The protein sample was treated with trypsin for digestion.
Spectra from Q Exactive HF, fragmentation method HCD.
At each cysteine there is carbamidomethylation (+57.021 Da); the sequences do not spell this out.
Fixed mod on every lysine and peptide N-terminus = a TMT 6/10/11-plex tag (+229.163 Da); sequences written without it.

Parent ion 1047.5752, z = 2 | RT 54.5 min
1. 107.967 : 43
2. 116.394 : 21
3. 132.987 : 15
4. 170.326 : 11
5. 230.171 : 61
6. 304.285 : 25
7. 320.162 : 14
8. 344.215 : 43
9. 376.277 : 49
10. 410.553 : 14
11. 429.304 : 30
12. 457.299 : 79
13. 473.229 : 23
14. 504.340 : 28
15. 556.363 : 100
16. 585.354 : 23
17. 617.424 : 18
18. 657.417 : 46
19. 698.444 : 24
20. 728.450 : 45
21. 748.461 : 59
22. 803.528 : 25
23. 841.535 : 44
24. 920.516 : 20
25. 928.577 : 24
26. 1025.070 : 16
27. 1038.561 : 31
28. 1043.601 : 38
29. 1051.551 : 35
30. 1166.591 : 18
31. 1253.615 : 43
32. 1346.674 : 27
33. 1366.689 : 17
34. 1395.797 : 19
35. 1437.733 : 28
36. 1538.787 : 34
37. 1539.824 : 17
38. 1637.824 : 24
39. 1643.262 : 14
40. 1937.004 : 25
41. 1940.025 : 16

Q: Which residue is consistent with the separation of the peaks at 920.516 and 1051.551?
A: Spacing 131.035 -> methionine (M), residue mass 131.040.

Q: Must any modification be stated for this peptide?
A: No modification to report.

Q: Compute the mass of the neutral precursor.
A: Multiplying (m/z − 1.00728) by 2 gives a neutral mass of 2093.136 Da.

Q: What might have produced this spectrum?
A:
1. NLVTALSDMGDMLQK (99%)

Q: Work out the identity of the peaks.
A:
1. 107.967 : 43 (unassigned)
2. 116.394 : 21 (unassigned)
3. 132.987 : 15 (unassigned)
4. 170.326 : 11 (unassigned)
5. 230.171 : 61 (intact tag)
6. 304.285 : 25 (unassigned)
7. 320.162 : 14 (unassigned)
8. 344.215 : 43 (b1)
9. 376.277 : 49 (y1)
10. 410.553 : 14 (unassigned)
11. 429.304 : 30 (a2)
12. 457.299 : 79 (b2)
13. 473.229 : 23 (unassigned)
14. 504.340 : 28 (y2)
15. 556.363 : 100 (b3)
16. 585.354 : 23 (unassigned)
17. 617.424 : 18 (y3)
18. 657.417 : 46 (b4)
19. 698.444 : 24 (unassigned)
20. 728.450 : 45 (b5)
21. 748.461 : 59 (y4)
22. 803.528 : 25 (unassigned)
23. 841.535 : 44 (b6)
24. 920.516 : 20 (y6)
25. 928.577 : 24 (b7)
26. 1025.070 : 16 (unassigned)
27. 1038.561 : 31 (precursor-H2O++)
28. 1043.601 : 38 (b8)
29. 1051.551 : 35 (y7)
30. 1166.591 : 18 (y8)
31. 1253.615 : 43 (y9)
32. 1346.674 : 27 (b11)
33. 1366.689 : 17 (y10)
34. 1395.797 : 19 (unassigned)
35. 1437.733 : 28 (y11)
36. 1538.787 : 34 (y12)
37. 1539.824 : 17 (unassigned)
38. 1637.824 : 24 (y13)
39. 1643.262 : 14 (unassigned)
40. 1937.004 : 25 (unassigned)
41. 1940.025 : 16 (unassigned)

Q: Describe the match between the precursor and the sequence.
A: Theoretical m/z 1047.5706; mass error +4.4 ppm.